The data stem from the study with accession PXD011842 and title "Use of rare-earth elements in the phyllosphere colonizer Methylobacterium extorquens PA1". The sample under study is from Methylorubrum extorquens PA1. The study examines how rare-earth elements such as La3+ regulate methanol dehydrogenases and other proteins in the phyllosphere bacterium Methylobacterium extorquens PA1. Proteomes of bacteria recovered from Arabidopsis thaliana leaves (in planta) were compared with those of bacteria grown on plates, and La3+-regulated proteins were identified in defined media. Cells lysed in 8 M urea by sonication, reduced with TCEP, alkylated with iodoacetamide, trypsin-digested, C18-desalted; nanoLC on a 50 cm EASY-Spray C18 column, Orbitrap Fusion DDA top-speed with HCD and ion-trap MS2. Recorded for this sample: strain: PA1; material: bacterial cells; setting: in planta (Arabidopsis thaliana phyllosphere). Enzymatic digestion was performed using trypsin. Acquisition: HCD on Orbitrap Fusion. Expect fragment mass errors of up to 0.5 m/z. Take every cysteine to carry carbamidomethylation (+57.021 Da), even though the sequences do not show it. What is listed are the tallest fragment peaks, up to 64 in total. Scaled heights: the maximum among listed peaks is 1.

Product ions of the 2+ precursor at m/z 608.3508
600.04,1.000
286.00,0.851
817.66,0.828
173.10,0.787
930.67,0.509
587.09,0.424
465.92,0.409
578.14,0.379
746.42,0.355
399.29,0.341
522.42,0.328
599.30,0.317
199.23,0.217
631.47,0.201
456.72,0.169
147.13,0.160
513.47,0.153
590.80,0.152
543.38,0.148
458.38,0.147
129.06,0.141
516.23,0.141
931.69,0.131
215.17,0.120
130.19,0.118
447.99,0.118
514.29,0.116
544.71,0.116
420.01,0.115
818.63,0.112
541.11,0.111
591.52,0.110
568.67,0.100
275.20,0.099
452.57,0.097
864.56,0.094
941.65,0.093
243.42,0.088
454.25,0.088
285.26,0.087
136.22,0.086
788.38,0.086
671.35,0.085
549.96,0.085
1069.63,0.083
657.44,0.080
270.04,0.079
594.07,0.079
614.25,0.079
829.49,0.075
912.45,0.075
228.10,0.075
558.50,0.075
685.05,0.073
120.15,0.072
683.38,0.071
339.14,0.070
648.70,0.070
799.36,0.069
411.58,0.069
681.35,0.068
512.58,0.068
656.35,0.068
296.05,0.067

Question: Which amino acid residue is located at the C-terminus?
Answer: Lysine (K)

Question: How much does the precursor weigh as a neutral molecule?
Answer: 1214.687 Da; that is (m/z − 1.00728) times 2.

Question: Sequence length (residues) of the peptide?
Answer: 10 amino acid residues.

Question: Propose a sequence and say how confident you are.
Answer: [Carbamyl]-EILADDKLKK, probability 90%

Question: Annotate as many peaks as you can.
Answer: y1-H2O 129.06; y1 147.13; b1 173.10; y2 275.20; b2 286.00; b3 399.29; y8^2 465.92; y4 516.23; y9^2 522.42; parent-H2O^2 599.30; y5 631.47; b6-NH3 683.38; y6 746.42; y7-H2O 799.36; y7 817.66; y7 13C 818.63; y8-H2O 912.45; y8 930.67; y8 13C 931.69; b8 941.65; b9 1069.63

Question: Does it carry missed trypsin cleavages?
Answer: Yes; the enzyme missed 2, after K7 and K9.